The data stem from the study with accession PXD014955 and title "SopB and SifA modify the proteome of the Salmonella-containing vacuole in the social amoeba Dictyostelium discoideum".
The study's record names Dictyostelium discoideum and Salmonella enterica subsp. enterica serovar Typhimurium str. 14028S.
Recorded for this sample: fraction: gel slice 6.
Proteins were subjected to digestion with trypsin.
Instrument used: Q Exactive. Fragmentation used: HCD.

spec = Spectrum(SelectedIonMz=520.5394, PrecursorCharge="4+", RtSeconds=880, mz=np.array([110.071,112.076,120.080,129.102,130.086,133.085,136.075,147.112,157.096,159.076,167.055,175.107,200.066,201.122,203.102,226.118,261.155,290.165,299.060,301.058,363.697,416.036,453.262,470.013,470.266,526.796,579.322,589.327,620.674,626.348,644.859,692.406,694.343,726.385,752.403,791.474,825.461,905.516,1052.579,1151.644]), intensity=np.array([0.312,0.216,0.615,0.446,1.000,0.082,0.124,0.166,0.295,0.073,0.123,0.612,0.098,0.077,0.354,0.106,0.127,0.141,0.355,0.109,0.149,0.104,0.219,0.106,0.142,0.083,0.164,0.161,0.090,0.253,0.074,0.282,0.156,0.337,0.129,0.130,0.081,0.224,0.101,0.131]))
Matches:
#1 TTPIRPDLVNFVHTNLNK - 90%
Chemical formula: C93H151N27O27 | Calculated mass: 2078.1273 Da | Error: +0.6 ppm | Share of listed intensity explained: 62% | Cleavages seen: 6 of 17 | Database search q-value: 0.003 | Protein match: Large ribosomal subunit protein uL4 (rpl4, Q54Z69) | Location: 27-44 | Protein's organism: Dictyostelium discoideum | Neutral mass: 2078.128 Da | Order taken from the database: P3-F11, T14-L16
Fragment assignments:
110.071 immonium H
120.080 immonium F
129.102 y1-H2O
130.086 y1-NH3
147.112 y1
175.107 a2
203.102 b2
261.155 y2
363.697 y6²⁺
470.013 y16⁴⁺
470.266 y16⁴⁺ isotope
579.322 int. PIRPD
589.327 y5
626.348 y16³⁺
692.406 int. PIRPDL
726.385 y6
825.461 y7